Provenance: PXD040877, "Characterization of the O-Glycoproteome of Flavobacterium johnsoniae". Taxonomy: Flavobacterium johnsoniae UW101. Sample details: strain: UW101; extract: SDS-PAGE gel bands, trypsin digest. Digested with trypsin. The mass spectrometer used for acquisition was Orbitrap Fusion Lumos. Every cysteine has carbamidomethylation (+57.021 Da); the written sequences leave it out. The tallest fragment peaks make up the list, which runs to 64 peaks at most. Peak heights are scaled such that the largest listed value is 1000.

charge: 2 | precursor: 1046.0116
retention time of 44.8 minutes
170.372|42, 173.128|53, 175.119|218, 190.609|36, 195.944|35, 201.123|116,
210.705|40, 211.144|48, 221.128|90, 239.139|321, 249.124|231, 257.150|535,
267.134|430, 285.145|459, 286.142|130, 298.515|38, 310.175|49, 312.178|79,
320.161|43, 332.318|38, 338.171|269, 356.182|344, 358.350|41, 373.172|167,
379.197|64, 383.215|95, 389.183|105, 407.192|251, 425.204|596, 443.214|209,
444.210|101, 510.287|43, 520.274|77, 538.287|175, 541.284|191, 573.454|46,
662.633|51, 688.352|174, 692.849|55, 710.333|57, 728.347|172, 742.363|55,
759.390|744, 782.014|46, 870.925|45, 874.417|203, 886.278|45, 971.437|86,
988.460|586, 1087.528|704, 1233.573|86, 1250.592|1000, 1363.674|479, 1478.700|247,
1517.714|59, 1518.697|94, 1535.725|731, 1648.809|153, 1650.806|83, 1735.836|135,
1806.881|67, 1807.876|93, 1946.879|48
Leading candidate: (ac)-ELASLGDIYVNDAFGTAHR (prob. 70%); or another sequence or form (prob. 30%)
Precursor neutral mass: 2090.009 Da
Labelled peaks: 173.128 internal-SL-CO | 175.119 y1 | 201.123 internal-SL | 257.150 a2 | 267.134 b2-H2O | 285.145 b2 | 286.142 internal-LGD | 312.178 y2 | 338.171 b3-H2O | 356.182 b3 | 373.172 internal-SLGD | 383.215 y3 | 425.204 b4-H2O | 443.214 b4 | 538.287 b5-H2O | 541.284 y5 | 688.352 y6 | 710.333 b7-H2O | 728.347 b7 | 742.363 y7-NH3 | 759.390 y7 | 874.417 y8 | 971.437 y9-NH3 | 988.460 y9 | 1087.528 y10 | 1233.573 y11-NH3 | 1250.592 y11 | 1363.674 y12 | 1478.700 y13 | 1517.714 y14-H2O | 1518.697 y14-NH3 | 1535.725 y14 | 1648.809 y15 | 1735.836 y16 | 1806.881 y17 | 1807.876 y17 isotope